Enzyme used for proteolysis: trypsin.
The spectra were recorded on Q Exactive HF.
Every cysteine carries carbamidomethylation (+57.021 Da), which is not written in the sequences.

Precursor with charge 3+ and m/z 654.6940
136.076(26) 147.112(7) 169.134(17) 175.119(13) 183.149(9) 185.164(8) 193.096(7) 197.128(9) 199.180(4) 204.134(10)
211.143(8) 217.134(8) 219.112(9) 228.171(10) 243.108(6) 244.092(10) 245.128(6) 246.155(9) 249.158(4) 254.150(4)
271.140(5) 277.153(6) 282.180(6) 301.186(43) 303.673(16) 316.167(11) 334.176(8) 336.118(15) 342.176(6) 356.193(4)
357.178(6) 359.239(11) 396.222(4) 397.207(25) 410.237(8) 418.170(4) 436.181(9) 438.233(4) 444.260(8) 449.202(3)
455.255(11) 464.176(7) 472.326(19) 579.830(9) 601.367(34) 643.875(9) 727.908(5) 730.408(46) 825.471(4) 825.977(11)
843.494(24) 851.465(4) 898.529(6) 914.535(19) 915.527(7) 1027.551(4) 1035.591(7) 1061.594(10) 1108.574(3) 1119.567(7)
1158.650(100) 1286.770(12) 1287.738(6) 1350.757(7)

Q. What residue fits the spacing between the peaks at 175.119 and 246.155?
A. The residue mass of alanine (A) is 71.037, which matches the gap of 71.036.

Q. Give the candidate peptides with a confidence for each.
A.
1) GADGYIVKPFAIEELLAR, 99%

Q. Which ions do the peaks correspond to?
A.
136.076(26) [imm(Y)] 147.112(7) [unknown] 169.134(17) [unknown] 175.119(13) [y1+] 183.149(9) [unknown] 185.164(8) [unknown] 193.096(7) [unknown] 197.128(9) [unknown] 199.180(4) [unknown] 204.134(10) [unknown]
211.143(8) [unknown] 217.134(8) [int. PF-CO] 219.112(9) [int. FA] 228.171(10) [int. VK] 243.108(6) [unknown] 244.092(10) [b3+] 245.128(6) [int. PF] 246.155(9) [y2+] 249.158(4) [int. YI-CO] 254.150(4) [unknown]
271.140(5) [unknown] 277.153(6) [int. YI] 282.180(6) [unknown] 301.186(43) [y5++] 303.673(16) [unknown] 316.167(11) [int. PFA] 334.176(8) [int. GYI] 336.118(15) [int. DGY] 342.176(6) [unknown] 356.193(4) [unknown]
357.178(6) [unknown] 359.239(11) [y3+] 396.222(4) [unknown] 397.207(25) [unknown] 410.237(8) [unknown] 418.170(4) [unknown] 436.181(9) [a5+] 438.233(4) [unknown] 444.260(8) [int. KPFA] 449.202(3) [int. DGYI]
455.255(11) [unknown] 464.176(7) [b5+] 472.326(19) [y4+] 579.830(9) [y10++] 601.367(34) [y5+] 643.875(9) [y11++] 727.908(5) [unknown] 730.408(46) [y6+] 825.471(4) [y7-H2O+] 825.977(11) [unknown]
843.494(24) [y7+] 851.465(4) [unknown] 898.529(6) [unknown] 914.535(19) [y8+] 915.527(7) [unknown] 1027.551(4) [unknown] 1035.591(7) [unknown] 1061.594(10) [y9+] 1108.574(3) [unknown] 1119.567(7) [b11+]
1158.650(100) [y10+] 1286.770(12) [unknown] 1287.738(6) [unknown] 1350.757(7) [unknown]

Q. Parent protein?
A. Transcriptional regulatory protein DltR (gcrR, Q9S151), residues 95 to 112; it is shared, with other genes numbering 1.

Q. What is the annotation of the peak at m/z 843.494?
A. m/z 843.494 is identified as y7+, representing the last 7 residues (IEELLAR), charge 1+.